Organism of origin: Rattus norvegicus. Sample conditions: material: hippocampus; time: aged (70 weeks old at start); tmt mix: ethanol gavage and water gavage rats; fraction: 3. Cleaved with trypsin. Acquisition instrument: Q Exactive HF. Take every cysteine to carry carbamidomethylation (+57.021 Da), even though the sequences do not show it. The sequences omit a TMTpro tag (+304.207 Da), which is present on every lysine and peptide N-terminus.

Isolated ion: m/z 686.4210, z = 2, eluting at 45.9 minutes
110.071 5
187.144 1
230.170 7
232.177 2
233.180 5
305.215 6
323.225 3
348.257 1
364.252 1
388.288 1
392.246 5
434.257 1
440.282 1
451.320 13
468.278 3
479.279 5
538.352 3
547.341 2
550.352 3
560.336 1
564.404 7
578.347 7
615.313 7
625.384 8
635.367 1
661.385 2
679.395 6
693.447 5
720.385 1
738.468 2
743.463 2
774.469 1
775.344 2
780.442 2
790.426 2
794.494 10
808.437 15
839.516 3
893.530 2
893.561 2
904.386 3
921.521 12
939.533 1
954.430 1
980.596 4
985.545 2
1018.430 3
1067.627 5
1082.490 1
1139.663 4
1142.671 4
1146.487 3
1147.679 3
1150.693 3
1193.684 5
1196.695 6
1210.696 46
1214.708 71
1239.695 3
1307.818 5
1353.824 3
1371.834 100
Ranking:
1. SSVTELK - very high, 99%
Mods: only the fixed ones
Theoretical neutral mass: 1370.8266 Da
Precursor mass error: +0.6 ppm
Bonds covered: 6 of 6
From protein: ATP-dependent 6-phosphofructokinase, liver type (Pfkl, P30835)
Taxon: Rattus norvegicus
Neutral mass: 1370.827 Da
Residues the ladder does not order: none
Marked peaks:
110.071 5 ?
187.144 1 ?
230.170 7 ?
232.177 2 ?
233.180 5 ?
305.215 6 tag ion
323.225 3 ?
348.257 1 ?
364.252 1 a1
388.288 1 ?
392.246 5 b1
434.257 1 ?
440.282 1 ?
451.320 13 y1
468.278 3 ?
479.279 5 b2
538.352 3 ?
547.341 2 ?
550.352 3 a3
560.336 1 b3-H2O
564.404 7 y2
578.347 7 b3
615.313 7 ?
625.384 8 ?
635.367 1 ?
661.385 2 b4-H2O
679.395 6 b4
693.447 5 y3
720.385 1 ?
738.468 2 ?
743.463 2 ?
774.469 1 ?
775.344 2 ?
780.442 2 a5
790.426 2 b5-H2O
794.494 10 y4
808.437 15 b5
839.516 3 ?
893.530 2 a6
893.561 2 y5
904.386 3 ?
921.521 12 b6
939.533 1 ?
954.430 1 ?
980.596 4 y6
985.545 2 ?
1018.430 3 ?
1067.627 5 ?
1082.490 1 ?
1139.663 4 ?
1142.671 4 ?
1146.487 3 ?
1147.679 3 ?
1150.693 3 ?
1193.684 5 ?
1196.695 6 ?
1210.696 46 ?
1214.708 71 ?
1239.695 3 ?
1307.818 5 ?
1353.824 3 ?
1371.834 100 precursor